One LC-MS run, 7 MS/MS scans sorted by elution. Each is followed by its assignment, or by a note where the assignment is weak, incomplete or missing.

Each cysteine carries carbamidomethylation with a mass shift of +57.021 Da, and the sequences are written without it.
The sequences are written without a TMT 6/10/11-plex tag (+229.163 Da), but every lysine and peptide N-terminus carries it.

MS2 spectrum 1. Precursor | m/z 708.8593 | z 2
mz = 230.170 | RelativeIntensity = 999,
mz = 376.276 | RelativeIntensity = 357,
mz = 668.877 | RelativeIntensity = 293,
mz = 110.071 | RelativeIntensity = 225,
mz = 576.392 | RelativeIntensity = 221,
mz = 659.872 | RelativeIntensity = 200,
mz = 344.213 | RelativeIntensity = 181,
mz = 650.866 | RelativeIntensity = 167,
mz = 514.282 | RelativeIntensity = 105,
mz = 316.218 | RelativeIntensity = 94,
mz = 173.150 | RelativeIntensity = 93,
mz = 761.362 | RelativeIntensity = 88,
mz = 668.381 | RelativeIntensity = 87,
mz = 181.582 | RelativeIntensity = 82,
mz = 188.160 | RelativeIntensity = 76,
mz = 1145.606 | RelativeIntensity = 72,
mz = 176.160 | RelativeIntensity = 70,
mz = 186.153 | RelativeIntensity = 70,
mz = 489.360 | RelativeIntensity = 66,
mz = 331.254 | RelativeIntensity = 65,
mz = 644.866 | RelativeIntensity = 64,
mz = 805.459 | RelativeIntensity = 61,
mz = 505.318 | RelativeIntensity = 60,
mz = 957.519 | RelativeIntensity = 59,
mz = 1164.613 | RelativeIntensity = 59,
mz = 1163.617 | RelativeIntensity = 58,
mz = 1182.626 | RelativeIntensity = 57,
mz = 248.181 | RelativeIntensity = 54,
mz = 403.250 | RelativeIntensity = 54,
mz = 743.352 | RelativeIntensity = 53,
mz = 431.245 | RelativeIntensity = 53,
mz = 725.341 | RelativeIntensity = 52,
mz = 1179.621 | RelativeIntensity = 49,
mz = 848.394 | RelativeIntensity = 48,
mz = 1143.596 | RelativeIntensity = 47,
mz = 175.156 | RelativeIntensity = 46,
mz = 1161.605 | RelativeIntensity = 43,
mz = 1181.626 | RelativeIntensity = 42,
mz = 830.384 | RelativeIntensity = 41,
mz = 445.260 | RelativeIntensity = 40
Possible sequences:
1. NST[+79.9663]NDSIK | 90%
Error: -1.6 ppm; Bond coverage: 6 of 7
Annotated peaks:
  230.170 cleaved tag
  316.218 a1
  344.213 b1
  376.276 y1
  403.250 a2
  431.245 b2
  489.360 y2
  514.282 b3-H3PO4
  576.392 y3
  659.872 prec-H3PO4(2+)
  743.352 b5-H3PO4
  805.459 y5
  830.384 b6-H3PO4

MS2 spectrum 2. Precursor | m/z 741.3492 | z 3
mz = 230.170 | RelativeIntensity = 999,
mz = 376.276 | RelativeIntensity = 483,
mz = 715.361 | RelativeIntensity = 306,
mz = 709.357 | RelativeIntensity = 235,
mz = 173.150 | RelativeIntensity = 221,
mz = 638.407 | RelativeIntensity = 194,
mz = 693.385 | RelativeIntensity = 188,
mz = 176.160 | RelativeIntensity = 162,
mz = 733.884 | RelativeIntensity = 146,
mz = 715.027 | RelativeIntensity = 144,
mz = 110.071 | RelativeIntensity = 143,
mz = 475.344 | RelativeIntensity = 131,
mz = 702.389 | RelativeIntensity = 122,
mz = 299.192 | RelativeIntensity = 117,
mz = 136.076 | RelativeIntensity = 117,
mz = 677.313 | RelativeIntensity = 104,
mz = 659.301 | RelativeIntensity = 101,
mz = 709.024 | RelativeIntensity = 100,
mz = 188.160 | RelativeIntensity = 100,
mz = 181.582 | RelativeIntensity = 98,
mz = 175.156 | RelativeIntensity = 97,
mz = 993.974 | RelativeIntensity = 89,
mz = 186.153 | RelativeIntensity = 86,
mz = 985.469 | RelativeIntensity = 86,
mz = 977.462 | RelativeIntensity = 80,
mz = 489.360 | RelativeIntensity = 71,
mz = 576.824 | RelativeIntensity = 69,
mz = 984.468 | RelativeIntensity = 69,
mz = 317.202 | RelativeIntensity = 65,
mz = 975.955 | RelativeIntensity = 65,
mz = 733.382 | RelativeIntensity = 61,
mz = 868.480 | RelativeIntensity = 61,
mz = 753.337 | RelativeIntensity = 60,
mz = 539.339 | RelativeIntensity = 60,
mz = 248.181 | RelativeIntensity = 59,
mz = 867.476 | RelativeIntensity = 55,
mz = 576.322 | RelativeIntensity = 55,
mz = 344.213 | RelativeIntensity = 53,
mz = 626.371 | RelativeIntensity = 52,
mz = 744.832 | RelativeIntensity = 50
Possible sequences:
1. S[+79.9663]MNDQGEQRNDYVK | 90%
Error: +0.8 ppm; Bond coverage: 6 of 13; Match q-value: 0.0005
Annotated peaks:
  136.076 imm(Y)
  230.170 cleaved tag
  376.276 y1
  475.344 y2
  576.322 y7(2+)
  576.824 y7(2+) M+1
  638.407 y3
  659.301 b4-H3PO4
  733.382 y10(2+)
  867.476 y5
  868.480 y5 M+1

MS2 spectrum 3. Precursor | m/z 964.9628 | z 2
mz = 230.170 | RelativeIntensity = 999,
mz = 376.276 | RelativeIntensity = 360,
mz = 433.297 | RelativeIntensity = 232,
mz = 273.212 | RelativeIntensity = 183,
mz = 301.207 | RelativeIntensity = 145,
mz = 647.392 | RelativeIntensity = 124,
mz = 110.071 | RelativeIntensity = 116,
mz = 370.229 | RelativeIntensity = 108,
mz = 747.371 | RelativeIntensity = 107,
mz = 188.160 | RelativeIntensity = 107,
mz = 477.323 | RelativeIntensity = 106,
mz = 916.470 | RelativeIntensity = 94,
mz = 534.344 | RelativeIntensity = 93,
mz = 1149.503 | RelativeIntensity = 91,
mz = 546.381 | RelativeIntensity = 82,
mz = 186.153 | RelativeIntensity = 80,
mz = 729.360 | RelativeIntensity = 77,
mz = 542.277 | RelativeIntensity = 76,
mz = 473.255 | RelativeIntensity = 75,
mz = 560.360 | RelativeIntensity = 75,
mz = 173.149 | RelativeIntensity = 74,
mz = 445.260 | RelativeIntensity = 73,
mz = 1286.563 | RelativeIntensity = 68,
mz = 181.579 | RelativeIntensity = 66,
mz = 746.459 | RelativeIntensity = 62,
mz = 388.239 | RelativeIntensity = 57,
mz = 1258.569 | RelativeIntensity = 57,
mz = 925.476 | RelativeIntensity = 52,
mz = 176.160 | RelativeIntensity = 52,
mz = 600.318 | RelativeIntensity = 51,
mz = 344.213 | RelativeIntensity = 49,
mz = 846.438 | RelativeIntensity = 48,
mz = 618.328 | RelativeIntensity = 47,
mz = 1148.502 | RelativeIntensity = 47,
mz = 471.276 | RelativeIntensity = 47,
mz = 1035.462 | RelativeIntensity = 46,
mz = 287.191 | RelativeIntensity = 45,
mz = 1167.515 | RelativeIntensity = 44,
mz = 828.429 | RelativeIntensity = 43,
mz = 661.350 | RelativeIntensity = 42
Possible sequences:
1. GGES[+79.9663]FSEENHIGK | 90%
2. GGESFS[+79.9663]EENHIGK | 10%
Error: +1.4 ppm; Bond coverage: 6 of 12; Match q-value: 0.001
Annotated peaks under the best match:
  110.071 imm(H)
  230.170 cleaved tag
  287.191 b1
  344.213 b2
  376.276 y1
  433.297 y2
  445.260 a3
  473.255 b3
  542.277 b4-H3PO4
  546.381 y3
  1148.502 b9-H3PO4

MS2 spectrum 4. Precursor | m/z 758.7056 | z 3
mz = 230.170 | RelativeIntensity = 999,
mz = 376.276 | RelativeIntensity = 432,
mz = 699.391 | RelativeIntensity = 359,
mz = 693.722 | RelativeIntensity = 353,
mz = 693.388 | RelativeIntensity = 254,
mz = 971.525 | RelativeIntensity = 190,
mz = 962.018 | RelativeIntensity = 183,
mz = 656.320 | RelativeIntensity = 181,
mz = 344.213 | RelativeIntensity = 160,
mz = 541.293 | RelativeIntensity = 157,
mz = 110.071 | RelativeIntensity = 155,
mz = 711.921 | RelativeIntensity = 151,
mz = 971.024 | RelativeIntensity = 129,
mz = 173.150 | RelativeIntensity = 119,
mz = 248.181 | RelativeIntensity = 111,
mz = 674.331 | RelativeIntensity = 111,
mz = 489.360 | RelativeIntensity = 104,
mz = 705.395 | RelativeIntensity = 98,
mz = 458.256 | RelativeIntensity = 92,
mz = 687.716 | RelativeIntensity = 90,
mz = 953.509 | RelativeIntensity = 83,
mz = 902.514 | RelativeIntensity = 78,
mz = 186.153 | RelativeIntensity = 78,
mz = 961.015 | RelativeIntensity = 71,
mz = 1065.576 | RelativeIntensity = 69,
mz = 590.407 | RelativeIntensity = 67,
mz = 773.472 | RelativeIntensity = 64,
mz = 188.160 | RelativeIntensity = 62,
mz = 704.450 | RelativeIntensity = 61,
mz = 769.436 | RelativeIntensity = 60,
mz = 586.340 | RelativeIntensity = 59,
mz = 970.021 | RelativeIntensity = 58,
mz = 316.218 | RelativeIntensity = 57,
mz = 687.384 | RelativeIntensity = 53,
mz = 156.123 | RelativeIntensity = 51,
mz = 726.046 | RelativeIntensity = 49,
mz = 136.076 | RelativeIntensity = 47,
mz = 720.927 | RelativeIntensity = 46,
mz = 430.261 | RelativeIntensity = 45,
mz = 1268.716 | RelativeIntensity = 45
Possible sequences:
1. NNT[+79.9663]DKYES[+79.9663]NTLK | 99%
Error: -0.0 ppm; Bond coverage: 6 of 11
Annotated peaks:
  136.076 imm(Y)
  230.170 cleaved tag
  316.218 a1
  344.213 b1
  376.276 y1
  430.261 a2
  458.256 b2
  489.360 y2
  541.293 b3-H3PO4
  590.407 y3
  656.320 b4-H3PO4
  704.450 y4
  711.921 y8-H3PO4(2+)
  726.046 prec-H3PO4(3+)
  769.436 y9-H3PO4(2+)
  773.472 y5-H3PO4
  902.514 y6-H3PO4
  1065.576 y7-H3PO4

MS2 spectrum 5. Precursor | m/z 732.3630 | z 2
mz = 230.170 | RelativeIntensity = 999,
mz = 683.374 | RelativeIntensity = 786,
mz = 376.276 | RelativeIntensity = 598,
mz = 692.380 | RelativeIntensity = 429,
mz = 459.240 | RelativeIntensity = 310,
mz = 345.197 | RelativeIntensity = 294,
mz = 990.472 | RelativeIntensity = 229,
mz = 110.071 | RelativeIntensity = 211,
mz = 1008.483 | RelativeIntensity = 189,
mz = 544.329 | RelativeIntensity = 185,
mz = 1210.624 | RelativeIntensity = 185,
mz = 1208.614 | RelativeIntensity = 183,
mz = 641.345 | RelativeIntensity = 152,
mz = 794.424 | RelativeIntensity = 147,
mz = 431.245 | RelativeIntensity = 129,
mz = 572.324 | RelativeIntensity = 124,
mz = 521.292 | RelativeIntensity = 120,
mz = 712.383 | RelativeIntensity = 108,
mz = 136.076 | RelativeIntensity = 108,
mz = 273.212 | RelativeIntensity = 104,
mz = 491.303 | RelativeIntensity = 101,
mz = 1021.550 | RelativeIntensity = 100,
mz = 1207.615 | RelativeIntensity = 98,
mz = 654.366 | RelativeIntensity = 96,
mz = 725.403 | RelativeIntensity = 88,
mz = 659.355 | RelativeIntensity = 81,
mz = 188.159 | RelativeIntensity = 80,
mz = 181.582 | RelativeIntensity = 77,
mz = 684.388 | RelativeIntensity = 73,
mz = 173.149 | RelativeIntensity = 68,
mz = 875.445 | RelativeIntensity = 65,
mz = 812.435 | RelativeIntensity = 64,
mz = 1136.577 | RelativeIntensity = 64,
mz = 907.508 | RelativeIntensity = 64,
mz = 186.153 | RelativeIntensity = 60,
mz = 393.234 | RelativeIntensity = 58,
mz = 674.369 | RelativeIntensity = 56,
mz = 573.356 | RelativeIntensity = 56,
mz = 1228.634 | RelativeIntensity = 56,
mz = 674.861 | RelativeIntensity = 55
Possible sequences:
1. DNIS[+79.9663]AYDK | 99%
Error: +0.3 ppm; Bond coverage: 7 of 7; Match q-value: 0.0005
Annotated peaks:
  136.076 imm(Y)
  230.170 cleaved tag
  345.197 b1
  376.276 y1
  431.245 a2
  459.240 b2
  491.303 y2
  544.329 a3
  572.324 b3
  641.345 b4-H3PO4
  654.366 y3
  683.374 prec-H3PO4(2+)
  712.383 b5-H3PO4
  725.403 y4
  794.424 y5-H3PO4
  875.445 b6-H3PO4
  907.508 y6-H3PO4
  990.472 b7-H3PO4
  1021.550 y7-H3PO4

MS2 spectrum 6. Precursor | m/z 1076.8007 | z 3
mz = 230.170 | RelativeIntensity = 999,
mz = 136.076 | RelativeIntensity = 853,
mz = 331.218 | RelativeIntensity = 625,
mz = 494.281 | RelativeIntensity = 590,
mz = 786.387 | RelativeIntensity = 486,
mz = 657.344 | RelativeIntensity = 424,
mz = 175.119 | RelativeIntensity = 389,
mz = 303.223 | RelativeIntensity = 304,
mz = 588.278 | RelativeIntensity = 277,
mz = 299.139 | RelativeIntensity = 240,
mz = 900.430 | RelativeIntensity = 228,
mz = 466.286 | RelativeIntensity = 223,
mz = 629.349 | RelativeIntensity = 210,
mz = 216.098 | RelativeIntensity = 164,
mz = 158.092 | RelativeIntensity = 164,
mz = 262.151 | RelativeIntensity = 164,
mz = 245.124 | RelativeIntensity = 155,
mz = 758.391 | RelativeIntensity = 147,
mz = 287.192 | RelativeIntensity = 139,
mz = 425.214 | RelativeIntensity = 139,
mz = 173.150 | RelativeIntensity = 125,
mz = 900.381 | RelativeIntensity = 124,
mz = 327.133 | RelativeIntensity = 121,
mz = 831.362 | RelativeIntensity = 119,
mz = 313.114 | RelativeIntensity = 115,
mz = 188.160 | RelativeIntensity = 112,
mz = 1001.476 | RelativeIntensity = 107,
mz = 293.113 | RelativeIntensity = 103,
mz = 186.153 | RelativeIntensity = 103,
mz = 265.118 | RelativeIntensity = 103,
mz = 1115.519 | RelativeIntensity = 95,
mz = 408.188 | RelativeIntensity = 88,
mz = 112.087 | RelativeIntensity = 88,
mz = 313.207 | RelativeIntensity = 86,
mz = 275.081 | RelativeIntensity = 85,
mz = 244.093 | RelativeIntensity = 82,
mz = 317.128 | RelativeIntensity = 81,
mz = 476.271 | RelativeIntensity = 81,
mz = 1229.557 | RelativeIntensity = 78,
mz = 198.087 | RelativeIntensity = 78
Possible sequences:
1. TYYENTNNCGVLSNTNRS[+79.9663]NEYYSR | 80%
2. TYYENTNNCGVLS[+79.9663]NTNRSNEYYSR | 10%
3. TYYENTNNCGVLSNT[+79.9663]NRSNEYYSR | 10%
Annotated peaks under the best match:
  112.087 imm(R-NH3)
  136.076 imm(Y)
  158.092 y1-NH3
  175.119 y1
  198.087 int NT-H2O
  216.098 int NT
  230.170 cleaved tag
  244.093 int EN
  245.124 y2-NH3
  262.151 y2
  265.118 int YE-CO
  275.081 int NC
  293.113 int YE
  299.139 int YY-CO
  303.223 a1
  317.128 int CGV
  327.133 int YY
  331.218 b1
  408.188 y3-NH3
  425.214 y3
  466.286 a2
  476.271 b2-H2O
  494.281 b2
  588.278 y4
  629.349 a3
  657.344 b3
  758.391 a4
  786.387 b4
  831.362 y6
  900.381 y7-H3PO4
  900.430 b5
  1001.476 b6
  1115.519 b7
  1229.557 b8

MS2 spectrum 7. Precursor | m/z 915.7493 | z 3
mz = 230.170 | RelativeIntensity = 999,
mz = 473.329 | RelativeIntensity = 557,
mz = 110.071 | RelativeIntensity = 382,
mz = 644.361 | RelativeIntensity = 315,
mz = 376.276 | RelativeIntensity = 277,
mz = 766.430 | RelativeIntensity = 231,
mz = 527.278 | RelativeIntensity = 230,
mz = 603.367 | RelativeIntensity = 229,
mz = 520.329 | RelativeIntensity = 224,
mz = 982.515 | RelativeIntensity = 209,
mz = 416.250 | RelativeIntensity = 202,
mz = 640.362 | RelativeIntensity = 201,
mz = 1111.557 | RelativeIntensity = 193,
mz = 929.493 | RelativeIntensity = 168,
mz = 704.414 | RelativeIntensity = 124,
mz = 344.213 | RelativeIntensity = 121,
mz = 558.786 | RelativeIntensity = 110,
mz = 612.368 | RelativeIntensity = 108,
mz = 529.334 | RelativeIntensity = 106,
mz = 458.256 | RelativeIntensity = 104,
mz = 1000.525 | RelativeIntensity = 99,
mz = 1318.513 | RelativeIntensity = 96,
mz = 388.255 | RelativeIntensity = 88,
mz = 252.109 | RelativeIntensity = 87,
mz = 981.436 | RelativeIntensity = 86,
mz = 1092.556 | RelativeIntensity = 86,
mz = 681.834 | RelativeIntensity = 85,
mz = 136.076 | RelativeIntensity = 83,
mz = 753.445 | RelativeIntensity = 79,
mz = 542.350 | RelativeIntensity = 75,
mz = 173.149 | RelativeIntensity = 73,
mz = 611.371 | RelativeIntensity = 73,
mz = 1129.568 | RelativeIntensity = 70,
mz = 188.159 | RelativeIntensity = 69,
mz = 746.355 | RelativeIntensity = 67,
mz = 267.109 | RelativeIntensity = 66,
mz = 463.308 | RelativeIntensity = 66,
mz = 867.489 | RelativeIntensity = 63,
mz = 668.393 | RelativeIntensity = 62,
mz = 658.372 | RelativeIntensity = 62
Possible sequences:
1. NNS[+79.9663]ILNDEHNEYYYM[+15.9949]GSK | 99%
Error: +2.4 ppm; Bond coverage: 5 of 17
Annotated peaks:
  110.071 imm(H)
  136.076 imm(Y)
  230.170 cleaved tag
  344.213 b1
  376.276 y1
  458.256 b2
  463.308 y2
  520.329 y3
  527.278 b3-H3PO4
  603.367 y4-CH4SO
  640.362 b4-H3PO4
  681.834 b10-H3PO4(2+)
  746.355 b11-H3PO4(2+)
  753.445 b5-H3PO4
  766.430 y5-CH4SO
  867.489 b6-H3PO4
  929.493 y6-CH4SO
  982.515 b7-H3PO4
  1092.556 y7-CH4SO
  1111.557 b8-H3PO4

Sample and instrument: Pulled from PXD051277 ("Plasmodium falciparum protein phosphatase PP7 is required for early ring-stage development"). Source species: Plasmodium falciparum 3D7. The sample: strain: 3D7 DiCre PP7-HA:loxP; material: schizonts (saponin-lysed parasite pellet); medium: RPMI 1640 with Albumax II in human erythrocytes; extract: SMOAC phosphopeptide enrichment, basic reversed-phase fractionation; tmt channels: vehicle (DMSO) vs rapamycin-induced PP7 disruption, 5 each; fraction: fraction 4. Digestion enzyme: trypsin. Precursors were fragmented using HCD; instrument: Orbitrap Eclipse.